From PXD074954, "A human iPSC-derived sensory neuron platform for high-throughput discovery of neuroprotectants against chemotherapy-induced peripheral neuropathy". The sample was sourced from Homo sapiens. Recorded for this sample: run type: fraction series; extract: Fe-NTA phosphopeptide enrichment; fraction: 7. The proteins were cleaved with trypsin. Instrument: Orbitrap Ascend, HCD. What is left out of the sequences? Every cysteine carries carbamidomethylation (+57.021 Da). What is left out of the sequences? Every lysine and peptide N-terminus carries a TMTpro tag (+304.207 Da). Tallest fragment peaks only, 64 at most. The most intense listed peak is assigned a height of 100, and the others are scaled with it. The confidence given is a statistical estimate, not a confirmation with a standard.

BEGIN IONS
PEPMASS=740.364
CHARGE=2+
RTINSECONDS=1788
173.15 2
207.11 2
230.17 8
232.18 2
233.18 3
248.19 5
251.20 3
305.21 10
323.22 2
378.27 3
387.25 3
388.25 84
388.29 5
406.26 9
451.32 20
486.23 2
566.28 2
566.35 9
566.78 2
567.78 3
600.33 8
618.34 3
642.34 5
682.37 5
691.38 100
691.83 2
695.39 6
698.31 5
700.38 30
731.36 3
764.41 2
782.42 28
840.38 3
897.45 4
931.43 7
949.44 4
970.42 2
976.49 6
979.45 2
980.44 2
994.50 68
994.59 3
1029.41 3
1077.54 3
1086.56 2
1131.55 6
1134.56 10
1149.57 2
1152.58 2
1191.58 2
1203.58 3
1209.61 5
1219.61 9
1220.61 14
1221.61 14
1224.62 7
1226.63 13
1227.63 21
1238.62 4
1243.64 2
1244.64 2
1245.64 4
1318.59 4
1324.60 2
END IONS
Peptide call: T(+79.97)PDSEDK
Confidence in the match: 99%
Modifications: phosphorylation on T1; Theoretical neutral mass: 1478.7151 Da; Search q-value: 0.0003; Protein match: DENN domain-containing protein 4C (DENND4C, Q5VZ89); Residues: 1216-1222; Protein's organism: Homo sapiens; Observed mass: 1478.713 Da; Stretches of unproven order: none
Peak assignments:
305.21  tag ion
451.32  y1
486.23  b1
566.35  y2
600.33  b3-H3PO4
691.38  precursor-H3PO4++
695.39  y3
698.31  b3
731.36  precursor-H2O++
764.41  y4-H2O
782.42  y4
897.45  y5
931.43  b6-H3PO4
976.49  y6-H2O
994.50  y6
1029.41  b6